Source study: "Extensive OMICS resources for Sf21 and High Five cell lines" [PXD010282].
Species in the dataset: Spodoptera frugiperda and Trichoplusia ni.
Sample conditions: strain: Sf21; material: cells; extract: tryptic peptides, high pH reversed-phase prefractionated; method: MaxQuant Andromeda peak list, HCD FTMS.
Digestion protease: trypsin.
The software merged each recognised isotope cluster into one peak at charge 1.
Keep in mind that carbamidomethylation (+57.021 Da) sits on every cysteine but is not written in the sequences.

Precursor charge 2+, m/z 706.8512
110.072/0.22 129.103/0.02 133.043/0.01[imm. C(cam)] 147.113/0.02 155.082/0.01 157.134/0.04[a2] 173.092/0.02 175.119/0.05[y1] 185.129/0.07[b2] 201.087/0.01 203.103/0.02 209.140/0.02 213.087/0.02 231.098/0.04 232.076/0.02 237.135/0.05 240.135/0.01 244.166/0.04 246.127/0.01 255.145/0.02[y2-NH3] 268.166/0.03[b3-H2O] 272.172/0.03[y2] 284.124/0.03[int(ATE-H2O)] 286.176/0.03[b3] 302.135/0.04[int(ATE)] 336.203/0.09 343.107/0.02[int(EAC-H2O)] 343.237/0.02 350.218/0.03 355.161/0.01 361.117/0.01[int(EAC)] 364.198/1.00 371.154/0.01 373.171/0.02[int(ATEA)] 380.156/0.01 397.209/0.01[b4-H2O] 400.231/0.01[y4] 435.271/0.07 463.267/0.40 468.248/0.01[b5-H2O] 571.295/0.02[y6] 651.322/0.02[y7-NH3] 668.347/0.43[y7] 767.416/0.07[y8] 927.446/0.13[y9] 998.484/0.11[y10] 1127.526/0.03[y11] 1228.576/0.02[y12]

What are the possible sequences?
LATEACVPGNGAPR (prob. 99%)

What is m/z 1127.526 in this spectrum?
What appears at m/z 1127.526 is y11, namely the last 11 residues (EACVPGNGAPR), charge 1+.

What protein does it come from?
SFRICE_000290 (SFRICE_000290, A0A2H1VA85, Spodoptera frugiperda), residues 326 to 339; the same sequence is also encoded elsewhere (other genes: 1).

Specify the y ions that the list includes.
y1, y2, y4, y6, y7, y8, y9, y10, y11 and y12.